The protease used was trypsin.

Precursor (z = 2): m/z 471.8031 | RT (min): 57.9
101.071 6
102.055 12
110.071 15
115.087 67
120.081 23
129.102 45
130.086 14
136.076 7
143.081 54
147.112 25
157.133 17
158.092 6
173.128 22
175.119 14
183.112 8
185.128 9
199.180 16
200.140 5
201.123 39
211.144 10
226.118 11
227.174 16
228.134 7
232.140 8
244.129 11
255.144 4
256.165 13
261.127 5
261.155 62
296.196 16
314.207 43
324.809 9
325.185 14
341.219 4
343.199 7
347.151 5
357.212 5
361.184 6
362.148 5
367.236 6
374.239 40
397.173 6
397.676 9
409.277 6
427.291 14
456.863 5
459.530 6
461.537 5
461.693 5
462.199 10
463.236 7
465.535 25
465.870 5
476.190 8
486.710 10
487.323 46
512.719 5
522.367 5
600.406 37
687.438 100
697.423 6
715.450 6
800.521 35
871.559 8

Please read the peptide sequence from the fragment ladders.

The precursor ion at m/z 471.8031 carries charge 2+, so its neutral mass is 941.592 Da.

From a start of water plus a proton (19.018), the y ions read from the C-terminal end:
y1 147.112: +128.094 = K
y2 261.155: +114.043 = N
y3 374.239: +113.084 = L/I
y4 487.323: +113.084 = L/I
y5 600.406: +113.083 = L/I
y6 687.438: +87.032 = S
y7 800.521: +113.083 = L/I
y8 871.559: +71.038 = A
The whole peptide (MH+) lies 71.04 above the last y ion, matching A

b series, read from the N-terminus, starting from a proton (1.007):
b2 143.081: +142.074 = possibly A + A
b3 256.165: +113.084 = L/I
b4 343.199: +87.034 = S

With a calculated mass of 941.591 Da, AALSILLNK is the matched peptide. The masses do not tell L from I, so that choice is not read from the ladders.

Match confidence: 99%
Annotation:
115.087	a_2
129.102	y_1-H2O
130.086	y_1-NH3
143.081	b_2
147.112	y_1
157.133	internal AL-CO
173.128	internal LS-CO
183.112	internal LS-H2O
185.128	internal AL
199.180	internal IL-CO
200.140	internal LN-CO
201.123	internal LS
227.174	internal IL
228.134	internal LN
244.129	y_2-NH3
256.165	b_3
261.155	y_2
296.196	internal LSI-H2O
314.207	internal LSI
325.185	b_4-H2O
341.219	internal LLN
343.199	b_4
357.212	y_3-NH3
374.239	y_3
427.291	internal LSIL
487.323	y_4
600.406	y_5
687.438	y_6
800.521	y_7
871.559	y_8